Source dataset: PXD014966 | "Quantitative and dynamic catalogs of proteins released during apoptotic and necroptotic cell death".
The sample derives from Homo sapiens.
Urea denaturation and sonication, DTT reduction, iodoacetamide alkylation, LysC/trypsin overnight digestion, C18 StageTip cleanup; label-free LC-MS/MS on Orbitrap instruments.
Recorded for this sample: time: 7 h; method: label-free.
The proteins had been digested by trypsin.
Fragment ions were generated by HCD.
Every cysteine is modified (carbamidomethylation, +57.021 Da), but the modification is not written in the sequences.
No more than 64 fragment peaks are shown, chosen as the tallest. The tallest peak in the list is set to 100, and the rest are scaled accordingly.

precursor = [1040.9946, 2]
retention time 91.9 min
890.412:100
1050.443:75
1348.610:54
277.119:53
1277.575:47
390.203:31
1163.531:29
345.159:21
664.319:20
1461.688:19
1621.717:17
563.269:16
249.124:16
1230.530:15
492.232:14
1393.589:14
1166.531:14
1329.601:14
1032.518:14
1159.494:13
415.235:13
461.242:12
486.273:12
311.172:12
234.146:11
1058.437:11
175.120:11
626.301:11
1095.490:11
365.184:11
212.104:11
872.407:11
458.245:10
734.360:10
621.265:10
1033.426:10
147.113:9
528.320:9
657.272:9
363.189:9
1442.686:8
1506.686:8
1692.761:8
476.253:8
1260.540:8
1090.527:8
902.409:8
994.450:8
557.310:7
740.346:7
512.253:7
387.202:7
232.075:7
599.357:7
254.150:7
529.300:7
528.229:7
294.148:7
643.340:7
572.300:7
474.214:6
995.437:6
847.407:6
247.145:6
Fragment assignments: y(1) (147.113); b(3)-H2O (212.104); y(2)-NH3 (277.119); y(2) (294.148); b(4)-H2O (311.172); y(3) (365.184); b(5)-H2O (458.245); b(5) (476.253); y(4) (512.253); b(6)-H2O (557.310); y(5) (626.301); y(6) (740.346); y(9)-CH4SO (994.450); y(9) (1058.437); y(10)-CH4SO (1095.490); y(10) (1159.494); y(11)-CH4SO (1166.531); y(11) (1230.530); y(12)-CH4SO (1329.601); y(12) (1393.589); y(13)-CH4SO (1442.686); y(13) (1506.686)
Proposed sequence: AASVFVLYATSCANNFAM(ox)K [0.99]
Modifications: oxidation on M18 | Formula: C92H141N23O28S2 | Calculated mass: 2079.9758 Da | Explained intensity: 27% | Backbone bonds with an ion: 12 of 18 | Organism: Homo sapiens | Residues whose order the peaks leave open: A1-F5, S11-A13